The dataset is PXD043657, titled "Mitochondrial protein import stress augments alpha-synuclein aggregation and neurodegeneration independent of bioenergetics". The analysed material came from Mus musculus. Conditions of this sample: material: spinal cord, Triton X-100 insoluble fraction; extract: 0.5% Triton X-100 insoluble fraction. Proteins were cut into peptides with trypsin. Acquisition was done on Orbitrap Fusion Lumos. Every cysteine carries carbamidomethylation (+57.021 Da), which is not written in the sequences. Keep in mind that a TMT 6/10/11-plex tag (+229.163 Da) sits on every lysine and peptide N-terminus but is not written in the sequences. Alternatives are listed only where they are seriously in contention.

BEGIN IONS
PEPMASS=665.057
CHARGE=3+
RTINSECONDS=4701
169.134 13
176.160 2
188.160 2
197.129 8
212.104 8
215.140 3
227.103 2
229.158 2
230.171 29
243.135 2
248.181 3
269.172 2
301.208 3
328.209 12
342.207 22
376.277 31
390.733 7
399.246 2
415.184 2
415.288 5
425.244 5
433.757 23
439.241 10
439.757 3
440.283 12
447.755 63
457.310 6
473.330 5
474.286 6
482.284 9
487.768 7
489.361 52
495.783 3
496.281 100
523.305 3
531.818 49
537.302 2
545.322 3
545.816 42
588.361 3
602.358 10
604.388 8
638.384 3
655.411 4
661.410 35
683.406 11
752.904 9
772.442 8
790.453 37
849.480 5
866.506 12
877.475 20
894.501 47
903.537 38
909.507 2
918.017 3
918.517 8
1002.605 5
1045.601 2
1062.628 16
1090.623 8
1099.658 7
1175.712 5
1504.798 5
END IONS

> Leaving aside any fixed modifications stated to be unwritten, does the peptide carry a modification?
No, there is none to report.

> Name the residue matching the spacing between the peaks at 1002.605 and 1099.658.
The spacing comes out at 97.053. That corresponds to proline (P), residue mass 97.053.

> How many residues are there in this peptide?
14 residues in total.

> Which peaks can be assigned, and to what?
m/z 496.281: b7 2+
m/z 447.755: b6 2+
m/z 489.361: y2
m/z 894.501: b6
m/z 545.816: b8 2+
m/z 903.537: y6
m/z 790.453: y5
m/z 661.410: y4
m/z 376.277: y1
m/z 230.171: intact tag
m/z 342.207: b4 2+
m/z 877.475: b6-NH3
m/z 1062.628: a8
m/z 169.134: internal PV-CO
m/z 866.506: a6
m/z 440.283: b2-NH3
m/z 683.406: b4
m/z 602.358: b9 2+
m/z 439.241: b6-NH3 2+
m/z 752.904: b12 2+
m/z 772.442: y5-H2O
m/z 197.129: internal PV
m/z 212.104: internal PN
m/z 604.388: y3
m/z 1090.623: b8
m/z 487.768: b7-NH3 2+
m/z 390.733: b5 2+
m/z 1099.658: y8
m/z 457.310: b2
m/z 1504.798: b12
m/z 1002.605: y7
m/z 655.411: a4
m/z 215.140: internal IE-CO
m/z 301.208: b1
m/z 243.135: internal IE
m/z 227.103: internal PE
m/z 229.158: b2 2+
m/z 269.172: b3-NH3 2+
m/z 415.184: internal IEGD
m/z 537.302: b8-NH3 2+

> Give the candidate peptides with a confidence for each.
ARPEPNPVIEGDLK
Probability: 99%

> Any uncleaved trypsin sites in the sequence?
It has none.

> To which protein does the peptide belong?
NADH dehydrogenase [ubiquinone] 1 alpha subcomplex subunit 8 (Ndufa8, Q9DCJ5), residues 146 to 159.